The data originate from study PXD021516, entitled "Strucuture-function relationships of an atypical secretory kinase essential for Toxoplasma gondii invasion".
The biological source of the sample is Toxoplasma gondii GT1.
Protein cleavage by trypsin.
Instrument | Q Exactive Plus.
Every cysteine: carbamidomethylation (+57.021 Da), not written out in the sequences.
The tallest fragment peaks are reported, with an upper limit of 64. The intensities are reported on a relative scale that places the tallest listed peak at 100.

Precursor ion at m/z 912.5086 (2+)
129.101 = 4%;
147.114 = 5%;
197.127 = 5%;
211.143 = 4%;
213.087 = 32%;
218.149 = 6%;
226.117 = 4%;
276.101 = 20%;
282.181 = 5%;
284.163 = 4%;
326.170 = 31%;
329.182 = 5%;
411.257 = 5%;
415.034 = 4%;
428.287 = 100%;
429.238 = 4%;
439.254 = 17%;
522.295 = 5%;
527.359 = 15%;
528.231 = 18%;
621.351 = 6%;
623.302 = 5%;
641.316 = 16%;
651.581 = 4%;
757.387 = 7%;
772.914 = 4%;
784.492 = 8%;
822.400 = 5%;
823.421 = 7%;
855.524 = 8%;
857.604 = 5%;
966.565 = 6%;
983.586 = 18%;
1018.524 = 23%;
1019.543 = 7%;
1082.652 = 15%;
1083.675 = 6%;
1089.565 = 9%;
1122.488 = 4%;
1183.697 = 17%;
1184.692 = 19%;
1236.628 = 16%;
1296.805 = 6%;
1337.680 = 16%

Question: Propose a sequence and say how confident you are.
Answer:
* SDPDLLTVQAGSLVPLAK (99%)

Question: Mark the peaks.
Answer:
129.101: y1-H2O
147.114: y1
197.127: VP internal
211.143: PL internal
213.087: DP internal
218.149: y2
282.181: PLA internal
326.170: PDL internal
329.182: TVQ internal
411.257: y4-NH3
428.287: y4
439.254: PDLL internal
527.359: y5
528.231: b5
623.302: b6-H2O
641.316: b6
784.492: y8
823.421: b8-H2O
855.524: y9
966.565: y10-NH3
983.586: y10
1082.652: y11
1183.697: y12
1184.692: y12 M+1
1296.805: y13